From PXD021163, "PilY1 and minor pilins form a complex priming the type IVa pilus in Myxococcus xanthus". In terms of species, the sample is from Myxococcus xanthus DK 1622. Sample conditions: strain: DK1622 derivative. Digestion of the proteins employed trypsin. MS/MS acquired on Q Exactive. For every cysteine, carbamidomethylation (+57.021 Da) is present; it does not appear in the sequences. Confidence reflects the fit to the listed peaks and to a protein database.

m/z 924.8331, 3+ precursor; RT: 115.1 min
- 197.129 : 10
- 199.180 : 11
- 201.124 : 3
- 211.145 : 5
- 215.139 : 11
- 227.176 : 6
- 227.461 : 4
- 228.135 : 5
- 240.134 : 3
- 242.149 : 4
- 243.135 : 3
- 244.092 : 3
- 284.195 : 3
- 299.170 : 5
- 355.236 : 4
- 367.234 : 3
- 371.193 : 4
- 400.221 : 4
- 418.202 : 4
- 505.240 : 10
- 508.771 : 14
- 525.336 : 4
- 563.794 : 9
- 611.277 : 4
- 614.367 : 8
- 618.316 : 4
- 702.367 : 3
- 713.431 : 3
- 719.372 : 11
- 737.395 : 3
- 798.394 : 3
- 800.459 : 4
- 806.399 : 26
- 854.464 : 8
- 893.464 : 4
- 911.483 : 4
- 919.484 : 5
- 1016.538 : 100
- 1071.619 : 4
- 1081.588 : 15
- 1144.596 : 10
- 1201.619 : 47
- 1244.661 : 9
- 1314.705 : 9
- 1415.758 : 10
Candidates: {"ILQGLDDVGLGYLTLGQPLSTLSGGER": "near certain, 99%"}
Modified residues: none
Elemental formula: C122H202N32O41
Monoisotopic mass: 2771.4705 Da
Source protein: UvrABC system protein A (snorO, Q1D8L1)
Residues: 619-645
Protein's organism: Myxococcus xanthus
Neutral mass: 2771.477 Da
Residues whose order the peaks leave open: G4-L5, D6-V8, L10-G11, G24-R27
Fragment ions:
- 197.129 : 10 [internal LT-H2O]
- 199.180 : 11 [a2+]
- 201.124 : 3 [internal LS]
- 211.145 : 5 [internal PL]
- 215.139 : 11 [internal LT]
- 227.176 : 6 [b2+]
- 227.461 : 4 [?]
- 228.135 : 5 [internal GLG]
- 240.134 : 3 [?]
- 242.149 : 4 [internal LQ]
- 243.135 : 3 [?]
- 244.092 : 3 [internal GGE]
- 284.195 : 3 [?]
- 299.170 : 5 [internal LQG]
- 355.236 : 4 [b3+]
- 367.234 : 3 [?]
- 371.193 : 4 [?]
- 400.221 : 4 [internal TLGQ]
- 418.202 : 4 [y4+]
- 505.240 : 10 [y5+]
- 508.771 : 14 [y10++]
- 525.336 : 4 [b5+]
- 563.794 : 9 [y11-H2O++]
- 611.277 : 4 [?]
- 614.367 : 8 [?]
- 618.316 : 4 [y6+]
- 702.367 : 3 [?]
- 713.431 : 3 [?]
- 719.372 : 11 [y7+]
- 737.395 : 3 [b7-H2O+]
- 798.394 : 3 [?]
- 800.459 : 4 [?]
- 806.399 : 26 [y8+]
- 854.464 : 8 [b8+]
- 893.464 : 4 [b9-H2O+]
- 911.483 : 4 [b9+]
- 919.484 : 5 [y9+]
- 1016.538 : 100 [y10+]
- 1071.619 : 4 [?]
- 1081.588 : 15 [b11+]
- 1144.596 : 10 [y11+]
- 1201.619 : 47 [y12+]
- 1244.661 : 9 [b12+]
- 1314.705 : 9 [y13+]
- 1415.758 : 10 [y14+]